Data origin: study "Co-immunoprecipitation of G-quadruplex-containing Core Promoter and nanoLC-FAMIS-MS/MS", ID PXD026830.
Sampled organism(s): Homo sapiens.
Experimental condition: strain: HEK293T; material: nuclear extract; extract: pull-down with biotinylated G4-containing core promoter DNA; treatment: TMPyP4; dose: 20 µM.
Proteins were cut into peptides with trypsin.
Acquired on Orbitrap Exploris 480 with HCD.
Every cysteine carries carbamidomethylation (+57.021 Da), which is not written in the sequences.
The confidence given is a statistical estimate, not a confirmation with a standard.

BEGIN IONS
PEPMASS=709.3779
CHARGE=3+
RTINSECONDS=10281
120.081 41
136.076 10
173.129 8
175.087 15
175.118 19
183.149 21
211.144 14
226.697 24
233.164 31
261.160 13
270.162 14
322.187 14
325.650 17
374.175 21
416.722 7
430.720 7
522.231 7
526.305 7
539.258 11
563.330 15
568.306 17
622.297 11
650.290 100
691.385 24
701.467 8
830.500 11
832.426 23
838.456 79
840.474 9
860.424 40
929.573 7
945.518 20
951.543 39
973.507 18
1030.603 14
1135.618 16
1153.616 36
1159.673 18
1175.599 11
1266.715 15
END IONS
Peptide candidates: {"SRDYQPLLW[Oxidation]IFQQLFR": "probable"}
Mods: oxidation on W9 | Monoisotopic mass: 2125.1109 Da | Intensity explained: 76% | Bond coverage: 11 of 15 | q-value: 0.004 | Source protein: pre-rRNA 2'-O-ribose RNA methyltransferase FTSJ3 (FTSJ3, Q8IY81) | Position in protein: 161-176 | Protein's organism: Homo sapiens | Observed mass: 2125.112 Da | Residues whose order the peaks leave open: S1-Y4, Q13-L14
Peak assignments: b5+ (650.29) | y6+ (838.46) | immonium F (120.08) | b7+ (860.42) | y7+ (951.54) | y8+ (1153.62) | IF-CO internal (233.16) | y5+ (691.39) | PL-CO internal (183.15) | b6++ (374.18) | a8+ (945.52) | y1+ (175.12) | b8+ (973.51) | b5++ (325.65) | y4+ (563.33) | y9+ (1266.72) | PL internal (211.14) | y2+ (322.19) | IF internal (261.16) | a5+ (622.30) | b9+ (1175.60) | immonium Y (136.08) | PLLW[Oxidation] internal (526.31) | b4+ (522.23) | b7++ (430.72)